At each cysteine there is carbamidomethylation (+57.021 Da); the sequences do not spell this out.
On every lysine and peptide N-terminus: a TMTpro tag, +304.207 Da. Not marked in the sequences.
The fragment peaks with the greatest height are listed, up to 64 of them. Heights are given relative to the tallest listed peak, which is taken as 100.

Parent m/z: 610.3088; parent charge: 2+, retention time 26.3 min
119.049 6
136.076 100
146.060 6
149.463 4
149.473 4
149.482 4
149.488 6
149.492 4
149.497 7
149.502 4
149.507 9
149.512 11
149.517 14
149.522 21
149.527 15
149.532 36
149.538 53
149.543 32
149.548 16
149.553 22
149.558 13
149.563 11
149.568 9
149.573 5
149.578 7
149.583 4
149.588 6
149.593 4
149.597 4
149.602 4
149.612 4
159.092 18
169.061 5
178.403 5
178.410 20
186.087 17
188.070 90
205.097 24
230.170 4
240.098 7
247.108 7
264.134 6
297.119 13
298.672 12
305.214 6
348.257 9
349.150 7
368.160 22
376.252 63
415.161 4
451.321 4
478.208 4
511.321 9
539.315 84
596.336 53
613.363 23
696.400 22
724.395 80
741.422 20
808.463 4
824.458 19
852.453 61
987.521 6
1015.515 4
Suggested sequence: AYGQQYW (99%)
Mods: only the fixed ones
Molecular formula: C52[13C]7H79N11[15N]2O15
Monoisotopic mass: 1218.5994 Da
Precursor error: +3.0 ppm
Intensity explained: 52%
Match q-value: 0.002
Protein's organism: Homo sapiens
Neutral mass: 1218.603 Da
Residues the ladder does not order: none
Fragment assignments: 136.076 is immonium Y; 159.092 is immonium W; 186.087 is int. GQ; 205.097 is y1; 305.214 is tag ion; 348.257 is a1; 349.150 is int. YGQ; 368.160 is y2; 376.252 is b1; 478.208 is y3-18; 511.321 is a2; 539.315 is b2; 596.336 is b3; 696.400 is a4; 724.395 is b4; 824.458 is a5; 852.453 is b5; 987.521 is a6; 1015.515 is b6

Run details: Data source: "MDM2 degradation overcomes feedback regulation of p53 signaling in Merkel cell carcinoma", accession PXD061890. The sample material stems from Homo sapiens. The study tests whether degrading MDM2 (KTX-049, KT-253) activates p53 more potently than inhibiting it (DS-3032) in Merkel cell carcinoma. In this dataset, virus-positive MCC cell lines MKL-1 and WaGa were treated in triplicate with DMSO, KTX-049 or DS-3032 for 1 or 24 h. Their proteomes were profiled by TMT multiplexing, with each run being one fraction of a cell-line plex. Digested with trypsin. Instrument: Orbitrap Fusion Lumos (fragmentation by HCD).